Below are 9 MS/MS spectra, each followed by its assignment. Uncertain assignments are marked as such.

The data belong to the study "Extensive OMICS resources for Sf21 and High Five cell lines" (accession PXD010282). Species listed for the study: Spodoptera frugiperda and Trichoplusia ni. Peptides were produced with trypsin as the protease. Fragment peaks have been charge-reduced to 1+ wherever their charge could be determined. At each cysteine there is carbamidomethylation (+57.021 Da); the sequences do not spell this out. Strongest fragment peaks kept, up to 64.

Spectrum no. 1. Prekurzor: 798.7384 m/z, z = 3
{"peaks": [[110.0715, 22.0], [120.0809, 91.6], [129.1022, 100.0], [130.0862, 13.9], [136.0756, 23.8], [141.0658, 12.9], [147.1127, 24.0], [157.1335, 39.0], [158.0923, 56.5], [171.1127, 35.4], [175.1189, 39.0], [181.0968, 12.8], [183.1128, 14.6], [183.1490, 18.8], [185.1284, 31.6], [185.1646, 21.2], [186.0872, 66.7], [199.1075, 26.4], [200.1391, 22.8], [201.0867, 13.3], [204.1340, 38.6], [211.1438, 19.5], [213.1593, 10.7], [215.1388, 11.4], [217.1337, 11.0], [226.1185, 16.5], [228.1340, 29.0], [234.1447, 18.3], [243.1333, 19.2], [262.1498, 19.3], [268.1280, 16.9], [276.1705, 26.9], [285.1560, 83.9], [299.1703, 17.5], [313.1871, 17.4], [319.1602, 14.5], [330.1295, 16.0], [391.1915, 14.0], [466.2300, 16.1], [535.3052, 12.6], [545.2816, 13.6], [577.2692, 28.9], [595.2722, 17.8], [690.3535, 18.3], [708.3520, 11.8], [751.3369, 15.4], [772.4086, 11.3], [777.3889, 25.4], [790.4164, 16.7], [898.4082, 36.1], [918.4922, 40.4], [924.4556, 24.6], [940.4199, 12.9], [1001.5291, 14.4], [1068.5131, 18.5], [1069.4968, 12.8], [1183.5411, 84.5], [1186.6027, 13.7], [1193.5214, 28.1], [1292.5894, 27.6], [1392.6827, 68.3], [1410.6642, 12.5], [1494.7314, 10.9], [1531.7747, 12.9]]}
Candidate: NAVIEAEFKPILENCMSTLSK
Certainty: 0.90
Mods: only the fixed ones; Chemical formula: C104H172N26O34S2; Intensity explained: 34%; Bonds covered: 7 of 20
Labelled peaks: {"147.11": "y1", "234.14": "y2", "535.31": "y5", "940.42": "y8", "1392.68": "y12", "186.09": "b2", "285.16": "b3", "129.10": "y1-H2O", "130.09": "y1-NH3", "268.13": "b3-NH3", "158.09": "a2", "330.13": "internal-EAE", "120.08": "immonium F"}

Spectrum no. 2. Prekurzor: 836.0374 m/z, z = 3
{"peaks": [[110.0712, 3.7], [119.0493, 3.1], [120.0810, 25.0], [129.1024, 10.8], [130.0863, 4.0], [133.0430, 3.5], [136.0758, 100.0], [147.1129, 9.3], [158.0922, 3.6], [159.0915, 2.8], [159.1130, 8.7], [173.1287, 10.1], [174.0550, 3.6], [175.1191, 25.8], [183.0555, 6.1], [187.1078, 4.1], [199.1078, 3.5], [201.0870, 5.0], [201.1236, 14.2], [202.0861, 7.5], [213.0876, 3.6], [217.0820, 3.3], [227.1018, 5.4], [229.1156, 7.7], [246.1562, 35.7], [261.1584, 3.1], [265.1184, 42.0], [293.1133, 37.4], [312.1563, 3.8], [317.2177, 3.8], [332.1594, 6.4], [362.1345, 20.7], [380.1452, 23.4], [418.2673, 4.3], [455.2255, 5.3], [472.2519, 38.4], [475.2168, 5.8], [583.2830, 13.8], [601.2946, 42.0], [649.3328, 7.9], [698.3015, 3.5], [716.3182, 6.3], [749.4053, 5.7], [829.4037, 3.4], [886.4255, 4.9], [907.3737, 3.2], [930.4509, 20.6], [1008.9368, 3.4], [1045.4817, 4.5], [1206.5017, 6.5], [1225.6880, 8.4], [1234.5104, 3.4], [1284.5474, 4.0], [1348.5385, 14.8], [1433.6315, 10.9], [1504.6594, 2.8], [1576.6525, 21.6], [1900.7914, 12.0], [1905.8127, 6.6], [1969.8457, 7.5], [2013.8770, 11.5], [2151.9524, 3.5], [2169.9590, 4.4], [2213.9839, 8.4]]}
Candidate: YESIISTLCENLDTLDEPEAR + a calcium ion in place of two protons (+37.947 Da) (site open)
Certainty: 0.90
Labelled peaks: {"175.12": "y1", "246.16": "y2", "472.25": "y4", "601.29": "y5", "716.32": "y6", "829.40": "y7", "930.45": "y8", "1045.48": "y9", "1900.79": "y16", "2013.88": "y17", "2213.98": "y19", "293.11": "b2", "380.15": "b3", "1348.54": "b11", "1576.65": "b13", "1905.81": "b16", "158.09": "y1-NH3", "455.23": "y4-NH3", "583.28": "y5-H2O", "362.13": "b3-H2O", "475.22": "b4-H2O", "265.12": "a2", "173.13": "internal-SI-CO", "199.11": "internal-EP-CO", "201.09": "internal-EA", "201.12": "internal-SI", "217.08": "internal-ES", "227.10": "internal-EP", "133.04": "immonium C(cam)", "136.08": "immonium Y"}

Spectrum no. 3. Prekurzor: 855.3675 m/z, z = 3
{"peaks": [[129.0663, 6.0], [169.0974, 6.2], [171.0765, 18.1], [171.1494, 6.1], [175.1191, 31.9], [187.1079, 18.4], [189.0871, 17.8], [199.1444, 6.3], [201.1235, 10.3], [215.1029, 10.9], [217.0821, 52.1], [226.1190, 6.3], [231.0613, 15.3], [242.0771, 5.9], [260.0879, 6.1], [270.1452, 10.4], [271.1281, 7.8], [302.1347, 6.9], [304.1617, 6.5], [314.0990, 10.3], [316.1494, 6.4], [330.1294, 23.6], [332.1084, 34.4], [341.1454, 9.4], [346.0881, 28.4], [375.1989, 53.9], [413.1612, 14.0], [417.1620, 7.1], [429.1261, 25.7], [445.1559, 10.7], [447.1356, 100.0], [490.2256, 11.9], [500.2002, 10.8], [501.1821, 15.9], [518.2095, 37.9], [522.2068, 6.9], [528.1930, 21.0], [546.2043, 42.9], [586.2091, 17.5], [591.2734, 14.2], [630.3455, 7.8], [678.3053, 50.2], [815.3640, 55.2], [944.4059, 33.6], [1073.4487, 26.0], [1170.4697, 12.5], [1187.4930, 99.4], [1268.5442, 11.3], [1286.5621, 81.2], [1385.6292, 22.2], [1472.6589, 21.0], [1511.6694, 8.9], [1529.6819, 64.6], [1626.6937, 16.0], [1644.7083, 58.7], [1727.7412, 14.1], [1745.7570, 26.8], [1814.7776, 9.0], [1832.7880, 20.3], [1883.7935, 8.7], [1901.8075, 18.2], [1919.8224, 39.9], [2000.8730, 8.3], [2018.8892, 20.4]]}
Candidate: TDDDVVSSTN(+0.98)GSVVNEEHSTDAER
Certainty: 0.98
Mods: deamidation on N10; Chemical formula: C100H158N30O49; Intensity explained: 89%; Bonds covered: 22 of 23
Labelled peaks: {"175.12": "y1", "304.16": "y2", "375.20": "y3", "490.23": "y4", "591.27": "y5", "678.31": "y6", "815.36": "y7", "944.41": "y8", "1073.45": "y9", "1187.49": "y10", "1286.56": "y11", "1385.63": "y12", "1472.66": "y13", "1529.68": "y14", "1644.71": "y15", "1745.76": "y16", "1832.79": "y17", "1919.82": "y18", "2018.89": "y19", "217.08": "b2", "332.11": "b3", "447.14": "b4", "546.20": "b5", "1170.47": "y10-NH3", "1268.54": "y11-H2O", "1511.67": "y14-H2O", "1626.69": "y15-H2O", "1727.74": "y16-H2O", "1814.78": "y17-H2O", "1901.81": "y18-H2O", "2000.87": "y19-H2O", "314.10": "b3-H2O", "429.13": "b4-H2O", "528.19": "b5-H2O", "189.09": "a2", "518.21": "a5", "169.10": "internal-VS-H2O", "171.15": "internal-VV-CO", "187.11": "internal-VS", "199.14": "internal-VV", "215.10": "internal-DV", "231.06": "internal-DD", "242.08": "internal-N(+0.98)GS-H2O", "260.09": "internal-N(+0.98)GS", "330.13": "internal-DDV", "346.09": "internal-DDD", "417.16": "internal-TDAE", "445.16": "internal-DDDV"}

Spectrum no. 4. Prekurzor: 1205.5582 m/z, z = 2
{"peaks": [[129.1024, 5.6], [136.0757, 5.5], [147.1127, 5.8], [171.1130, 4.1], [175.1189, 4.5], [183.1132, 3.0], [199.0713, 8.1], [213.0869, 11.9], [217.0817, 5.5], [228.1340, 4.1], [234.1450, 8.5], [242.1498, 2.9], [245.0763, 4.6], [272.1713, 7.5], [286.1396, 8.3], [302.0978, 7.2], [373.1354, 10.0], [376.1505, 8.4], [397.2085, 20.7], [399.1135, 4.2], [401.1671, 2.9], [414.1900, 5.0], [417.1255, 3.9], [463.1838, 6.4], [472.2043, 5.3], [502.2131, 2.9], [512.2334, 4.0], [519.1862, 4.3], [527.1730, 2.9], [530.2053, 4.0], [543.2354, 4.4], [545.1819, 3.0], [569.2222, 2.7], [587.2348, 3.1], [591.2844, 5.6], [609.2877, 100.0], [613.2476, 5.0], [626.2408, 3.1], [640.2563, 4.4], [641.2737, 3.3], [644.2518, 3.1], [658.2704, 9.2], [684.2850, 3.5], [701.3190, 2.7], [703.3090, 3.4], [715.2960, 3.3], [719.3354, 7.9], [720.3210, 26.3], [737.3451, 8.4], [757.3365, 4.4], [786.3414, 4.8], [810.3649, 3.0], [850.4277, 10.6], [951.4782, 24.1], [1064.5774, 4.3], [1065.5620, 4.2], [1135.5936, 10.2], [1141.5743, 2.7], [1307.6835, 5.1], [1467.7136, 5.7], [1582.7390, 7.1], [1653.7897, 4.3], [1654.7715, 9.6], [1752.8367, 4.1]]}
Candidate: LGDN(+0.98)EGAVADCTAALTLQPDYSK
Certainty: 0.99
Mods: deamidation on N4; Chemical formula: C101H160N26O40S; Intensity explained: 77%; Bonds covered: 19 of 22
Labelled peaks: {"147.11": "y1", "234.15": "y2", "397.21": "y3", "512.23": "y4", "609.29": "y5", "737.35": "y6", "850.43": "y7", "951.48": "y8", "1135.59": "y10", "1307.68": "y12", "1467.71": "y13", "1582.74": "y14", "1653.79": "y15", "1752.84": "y16", "171.11": "b2", "286.14": "b3", "401.17": "b4", "530.21": "b5", "587.23": "b6", "658.27": "b7", "757.34": "b8", "129.10": "y1-H2O", "719.34": "y6-H2O", "720.32": "y6-NH3", "569.22": "b6-H2O", "640.26": "b7-H2O", "810.36": "b9-H2O", "502.21": "a5", "213.09": "internal-PD", "217.08": "internal-N(+0.98)E-CO", "228.13": "internal-GAV", "242.15": "internal-LQ", "245.08": "internal-N(+0.98)E", "302.10": "internal-N(+0.98)EG", "373.14": "internal-N(+0.98)EGA", "376.15": "internal-PDY", "417.13": "internal-GDN(+0.98)E", "463.18": "internal-PDYS", "136.08": "immonium Y"}

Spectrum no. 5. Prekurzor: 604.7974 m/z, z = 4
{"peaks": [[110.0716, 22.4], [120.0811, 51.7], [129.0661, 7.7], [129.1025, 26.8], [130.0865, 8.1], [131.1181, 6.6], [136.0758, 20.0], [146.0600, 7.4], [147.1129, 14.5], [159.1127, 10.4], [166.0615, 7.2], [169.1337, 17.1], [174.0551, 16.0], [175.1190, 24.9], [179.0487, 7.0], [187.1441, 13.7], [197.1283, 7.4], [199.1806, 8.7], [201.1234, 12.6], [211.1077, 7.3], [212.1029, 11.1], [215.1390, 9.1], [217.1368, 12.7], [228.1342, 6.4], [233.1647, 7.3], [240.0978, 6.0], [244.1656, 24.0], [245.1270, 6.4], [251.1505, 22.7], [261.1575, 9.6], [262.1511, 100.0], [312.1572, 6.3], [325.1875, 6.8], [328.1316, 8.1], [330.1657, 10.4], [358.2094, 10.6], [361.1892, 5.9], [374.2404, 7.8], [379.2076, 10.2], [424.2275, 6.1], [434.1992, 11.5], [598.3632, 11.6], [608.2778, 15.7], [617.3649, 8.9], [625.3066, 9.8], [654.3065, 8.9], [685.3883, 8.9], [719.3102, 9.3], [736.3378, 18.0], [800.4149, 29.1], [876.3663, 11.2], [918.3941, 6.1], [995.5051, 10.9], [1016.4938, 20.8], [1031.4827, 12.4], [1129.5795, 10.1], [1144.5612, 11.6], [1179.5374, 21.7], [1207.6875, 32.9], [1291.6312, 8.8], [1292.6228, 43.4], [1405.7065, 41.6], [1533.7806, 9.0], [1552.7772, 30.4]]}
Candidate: LHQN(+0.98)NQQFLIFRPETDGDSR
Certainty: 0.55
Could also be: LHQNN(+0.98)QQFLIFRPETDGDSR [0.40]
Localization is not certain.
Labelled peaks, taking the likeliest candidate: {"175.12": "y1", "262.15": "y2", "434.20": "y4", "876.37": "y8", "1179.54": "y10", "1292.62": "y11", "1405.71": "y12", "1552.78": "y13", "251.15": "b2", "379.21": "b3", "608.28": "b5", "736.34": "b6", "245.13": "y2-NH3", "719.31": "b6-NH3", "233.16": "internal-FL-CO", "261.16": "internal-FL", "110.07": "immonium H", "120.08": "immonium F"}

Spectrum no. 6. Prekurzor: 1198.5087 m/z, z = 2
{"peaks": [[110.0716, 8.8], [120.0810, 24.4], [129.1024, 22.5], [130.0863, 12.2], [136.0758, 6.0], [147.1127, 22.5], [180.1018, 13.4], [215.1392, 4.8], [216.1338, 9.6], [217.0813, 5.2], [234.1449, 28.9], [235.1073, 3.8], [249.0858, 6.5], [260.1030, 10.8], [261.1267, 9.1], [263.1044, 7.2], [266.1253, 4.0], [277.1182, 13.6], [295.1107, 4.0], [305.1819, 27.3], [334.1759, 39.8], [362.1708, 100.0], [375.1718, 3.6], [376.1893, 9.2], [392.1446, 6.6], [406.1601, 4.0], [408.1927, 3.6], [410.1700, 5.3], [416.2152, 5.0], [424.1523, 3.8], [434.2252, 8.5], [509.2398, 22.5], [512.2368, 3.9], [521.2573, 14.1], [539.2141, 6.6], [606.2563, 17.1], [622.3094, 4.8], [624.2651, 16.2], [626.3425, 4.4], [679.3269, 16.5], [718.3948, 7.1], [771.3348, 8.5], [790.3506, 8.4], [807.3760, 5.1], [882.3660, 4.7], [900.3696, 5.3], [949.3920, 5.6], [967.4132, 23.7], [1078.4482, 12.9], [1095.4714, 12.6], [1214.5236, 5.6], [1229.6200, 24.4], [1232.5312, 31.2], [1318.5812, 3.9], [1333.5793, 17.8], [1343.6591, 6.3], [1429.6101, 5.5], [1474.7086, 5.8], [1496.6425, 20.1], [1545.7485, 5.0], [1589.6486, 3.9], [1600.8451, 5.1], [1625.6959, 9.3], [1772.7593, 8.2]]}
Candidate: (+27.99)-YGLFDFEYTHQCQGTSEASK
Certainty: 0.90
Mods: formylation on the N-terminus; Chemical formula: C105H146N26O37S; Intensity explained: 84%; Bonds covered: 18 of 19
Labelled peaks: {"147.11": "y1", "234.14": "y2", "305.18": "y3", "434.23": "y4", "521.26": "y5", "622.31": "y6", "679.33": "y7", "807.38": "y8", "967.41": "y9", "1095.47": "y10", "1232.53": "y11", "1333.58": "y12", "1496.64": "y13", "1625.70": "y14", "1772.76": "y15", "249.09": "b2", "362.17": "b3", "509.24": "b4", "624.27": "b5", "771.33": "b6", "900.37": "b7", "1429.61": "b11", "1589.65": "b12", "129.10": "y1-H2O", "130.09": "y1-NH3", "216.13": "y2-H2O", "416.22": "y4-H2O", "790.35": "y8-NH3", "1078.45": "y10-NH3", "1214.52": "y11-H2O", "606.26": "b5-H2O", "882.37": "b7-H2O", "334.18": "a3", "217.08": "internal-SE", "235.11": "internal-FD-CO", "263.10": "internal-FD", "266.13": "internal-HQ", "277.12": "internal-FE", "376.19": "internal-LFD", "392.14": "internal-DFE", "410.17": "internal-FDF", "539.21": "internal-FDFE", "110.07": "immonium H", "120.08": "immonium F", "136.08": "immonium Y"}

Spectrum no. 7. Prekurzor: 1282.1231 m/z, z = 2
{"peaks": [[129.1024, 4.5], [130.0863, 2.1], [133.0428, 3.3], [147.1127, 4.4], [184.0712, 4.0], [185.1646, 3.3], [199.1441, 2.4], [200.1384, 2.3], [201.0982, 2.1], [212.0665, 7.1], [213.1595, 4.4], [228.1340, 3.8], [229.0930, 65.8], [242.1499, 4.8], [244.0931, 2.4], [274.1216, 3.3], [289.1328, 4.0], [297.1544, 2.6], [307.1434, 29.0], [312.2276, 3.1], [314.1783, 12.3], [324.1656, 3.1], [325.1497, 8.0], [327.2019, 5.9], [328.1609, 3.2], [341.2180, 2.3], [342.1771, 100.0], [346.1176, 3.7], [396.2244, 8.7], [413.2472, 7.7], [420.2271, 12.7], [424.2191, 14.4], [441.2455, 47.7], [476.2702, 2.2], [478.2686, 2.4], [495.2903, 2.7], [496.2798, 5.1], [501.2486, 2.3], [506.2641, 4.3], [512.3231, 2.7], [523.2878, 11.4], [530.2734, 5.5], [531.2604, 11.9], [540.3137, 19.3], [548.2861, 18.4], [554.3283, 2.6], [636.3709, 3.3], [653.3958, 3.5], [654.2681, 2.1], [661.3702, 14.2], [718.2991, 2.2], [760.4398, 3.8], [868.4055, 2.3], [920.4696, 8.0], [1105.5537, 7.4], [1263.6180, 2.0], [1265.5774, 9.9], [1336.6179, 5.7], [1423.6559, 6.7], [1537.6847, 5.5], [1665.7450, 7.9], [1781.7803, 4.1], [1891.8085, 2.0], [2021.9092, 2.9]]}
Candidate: NNLVVIQN(+0.98)GANSACGQCVIQICK isolated at M+2
Certainty: 0.90
Mods: deamidation on N8; Chemical formula: C104H177N33O36S3; Intensity explained: 91%; Bonds covered: 18 of 22
Labelled peaks: {"147.11": "y1", "307.14": "y2", "420.23": "y3", "548.29": "y4", "661.37": "y5", "760.44": "y6", "920.47": "y7", "1105.55": "y9", "1265.58": "y10", "1336.62": "y11", "1423.66": "y12", "1537.68": "y13", "1665.75": "y15", "2021.91": "y18", "229.09": "b2", "342.18": "b3", "441.25": "b4", "540.31": "b5", "653.40": "b6", "129.10": "y1-H2O", "130.09": "y1-NH3", "289.13": "y2-H2O", "530.27": "y4-H2O", "531.26": "y4-NH3", "1891.81": "y17-NH3", "212.07": "b2-NH3", "324.17": "b3-H2O", "325.15": "b3-NH3", "424.22": "b4-NH3", "523.29": "b5-NH3", "636.37": "b6-NH3", "201.10": "a2", "314.18": "a3", "413.25": "a4", "185.16": "internal-LV-CO", "199.14": "internal-VV", "200.14": "internal-NL-CO", "213.16": "internal-LV", "228.13": "internal-NL", "242.15": "internal-IQ", "244.09": "internal-QN(+0.98)", "274.12": "internal-IC", "312.23": "internal-LVV", "327.20": "internal-NLV", "341.22": "internal-VIQ", "346.12": "internal-CGQ", "501.25": "internal-QCVI", "133.04": "immonium C(cam)"}

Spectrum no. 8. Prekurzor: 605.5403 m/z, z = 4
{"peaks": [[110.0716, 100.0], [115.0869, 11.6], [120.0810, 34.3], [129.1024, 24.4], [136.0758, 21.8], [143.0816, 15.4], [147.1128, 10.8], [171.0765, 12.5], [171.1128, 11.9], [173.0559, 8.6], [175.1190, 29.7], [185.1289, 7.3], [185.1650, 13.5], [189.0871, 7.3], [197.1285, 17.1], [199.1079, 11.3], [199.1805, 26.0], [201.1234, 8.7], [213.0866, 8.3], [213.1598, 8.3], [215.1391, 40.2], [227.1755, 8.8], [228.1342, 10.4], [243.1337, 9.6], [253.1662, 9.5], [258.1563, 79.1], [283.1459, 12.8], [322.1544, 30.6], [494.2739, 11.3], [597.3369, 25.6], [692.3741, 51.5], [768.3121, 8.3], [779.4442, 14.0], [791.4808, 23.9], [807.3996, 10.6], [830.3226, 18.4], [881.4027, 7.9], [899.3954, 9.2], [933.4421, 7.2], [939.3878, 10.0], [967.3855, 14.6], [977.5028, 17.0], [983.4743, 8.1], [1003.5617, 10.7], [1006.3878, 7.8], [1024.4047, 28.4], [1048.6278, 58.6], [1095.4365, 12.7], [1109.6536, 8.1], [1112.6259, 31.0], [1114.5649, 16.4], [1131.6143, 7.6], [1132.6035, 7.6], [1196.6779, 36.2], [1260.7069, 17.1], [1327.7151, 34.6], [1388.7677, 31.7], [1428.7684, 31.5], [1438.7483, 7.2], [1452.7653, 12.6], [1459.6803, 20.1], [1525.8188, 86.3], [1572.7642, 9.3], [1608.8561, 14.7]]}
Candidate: N(+0.98)GAHCAFAHGAPDLRPPVLDM(+15.99)R
Certainty: 0.60
Labelled peaks: {"175.12": "y1", "322.15": "y2", "1112.63": "y9", "1452.77": "y13", "173.06": "b2", "830.32": "b8", "967.39": "b9", "1024.40": "b10", "1095.44": "b11", "258.16": "y2-CH4SO", "779.44": "y7-CH4SO", "1048.63": "y9-CH4SO", "1260.71": "y11-CH4SO", "1388.77": "y13-CH4SO", "1525.82": "y14-CH4SO", "1006.39": "b10-H2O", "983.47": "b19-NH3++", "939.39": "a9", "110.07": "immonium H", "120.08": "immonium F"}

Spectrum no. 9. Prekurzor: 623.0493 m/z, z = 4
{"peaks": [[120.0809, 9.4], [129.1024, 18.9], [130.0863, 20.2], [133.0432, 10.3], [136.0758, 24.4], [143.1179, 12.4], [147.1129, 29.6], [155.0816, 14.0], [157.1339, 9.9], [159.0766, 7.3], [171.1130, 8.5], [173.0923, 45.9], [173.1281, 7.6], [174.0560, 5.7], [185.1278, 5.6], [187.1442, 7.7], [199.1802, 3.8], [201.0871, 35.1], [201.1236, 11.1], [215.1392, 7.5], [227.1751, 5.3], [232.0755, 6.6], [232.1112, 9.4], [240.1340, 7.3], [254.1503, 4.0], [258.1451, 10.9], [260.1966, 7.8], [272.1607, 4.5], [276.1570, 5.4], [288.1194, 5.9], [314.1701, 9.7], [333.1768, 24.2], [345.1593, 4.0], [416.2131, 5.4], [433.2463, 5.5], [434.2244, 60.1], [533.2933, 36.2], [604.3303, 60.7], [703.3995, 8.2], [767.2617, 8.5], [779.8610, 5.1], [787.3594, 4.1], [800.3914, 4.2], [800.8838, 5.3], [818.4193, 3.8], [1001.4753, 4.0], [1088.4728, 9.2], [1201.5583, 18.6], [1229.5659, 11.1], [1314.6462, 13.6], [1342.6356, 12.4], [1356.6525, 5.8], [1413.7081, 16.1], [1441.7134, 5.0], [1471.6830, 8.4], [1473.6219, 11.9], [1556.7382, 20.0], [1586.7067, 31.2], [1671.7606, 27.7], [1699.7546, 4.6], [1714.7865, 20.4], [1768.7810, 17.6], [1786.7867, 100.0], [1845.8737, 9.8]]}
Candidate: none found